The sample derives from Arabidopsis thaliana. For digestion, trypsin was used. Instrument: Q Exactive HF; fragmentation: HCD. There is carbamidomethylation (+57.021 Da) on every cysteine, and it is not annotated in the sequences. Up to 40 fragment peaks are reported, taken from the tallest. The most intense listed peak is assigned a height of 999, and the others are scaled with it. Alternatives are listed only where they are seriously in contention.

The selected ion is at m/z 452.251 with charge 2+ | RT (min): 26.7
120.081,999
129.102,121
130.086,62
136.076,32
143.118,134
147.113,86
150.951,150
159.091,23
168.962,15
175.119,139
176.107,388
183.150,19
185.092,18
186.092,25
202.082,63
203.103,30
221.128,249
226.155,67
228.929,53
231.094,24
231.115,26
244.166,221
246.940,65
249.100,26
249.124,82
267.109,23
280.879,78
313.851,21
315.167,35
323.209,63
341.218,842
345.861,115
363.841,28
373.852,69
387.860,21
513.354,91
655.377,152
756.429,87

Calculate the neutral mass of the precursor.
Using (m/z − 1.00728) × 2, the mass is 902.487 Da.

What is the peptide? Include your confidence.
FTSNLPPK
Reliability: 99%
Other contenders: none found

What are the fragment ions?
y1 +K (147.113) | y2 +P (244.166) | y3 +P (341.218) | y6 +SNL (655.377) | y7 +T (756.429) | b2 +FT (249.124) | y1-H2O (129.102) | y1-NH3 (130.086) | y2-H2O (226.155) | y3-H2O (323.209) | b2-H2O (231.115) | a2 (221.128) | int SN (202.082) | int SNL (315.167) | immonium F (120.081)

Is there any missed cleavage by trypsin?
Zero missed sites.